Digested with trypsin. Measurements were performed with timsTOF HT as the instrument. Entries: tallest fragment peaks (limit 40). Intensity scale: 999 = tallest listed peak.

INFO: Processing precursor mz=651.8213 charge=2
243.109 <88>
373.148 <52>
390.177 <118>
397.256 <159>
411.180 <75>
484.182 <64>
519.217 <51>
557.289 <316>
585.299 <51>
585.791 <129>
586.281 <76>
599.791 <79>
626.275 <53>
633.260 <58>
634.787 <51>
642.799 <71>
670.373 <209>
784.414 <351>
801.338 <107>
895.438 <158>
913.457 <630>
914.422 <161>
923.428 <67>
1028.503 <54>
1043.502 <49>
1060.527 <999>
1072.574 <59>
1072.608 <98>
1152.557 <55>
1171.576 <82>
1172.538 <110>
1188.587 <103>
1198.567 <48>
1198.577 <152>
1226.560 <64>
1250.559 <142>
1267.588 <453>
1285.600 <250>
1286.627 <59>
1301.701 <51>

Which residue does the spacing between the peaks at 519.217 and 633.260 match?
Peak-to-peak difference 114.043; matches asparagine (N), residue mass 114.043.

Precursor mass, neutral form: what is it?
That works out to 1301.628 Da: (m/z − 1.00728) × 2.

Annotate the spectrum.
y3: 397.256
y4: 557.289
y5: 670.373
y6: 784.414
y7: 913.457
y8: 1060.527
y9: 1188.587
b2: 243.109
b3: 390.177
b4: 519.217
b5: 633.260
y7-H2O: 895.438
y8-NH3: 1043.502
y9-H2O++: 585.791
y9-NH3++: 586.281
b3-NH3: 373.148
internal IC[Carbamidomethyl]H: 411.180

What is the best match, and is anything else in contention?
  NQFENIC[Carbamidomethyl]HLK | 0.99

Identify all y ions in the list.
y3, y4, y5, y6, y7, y8 and y9.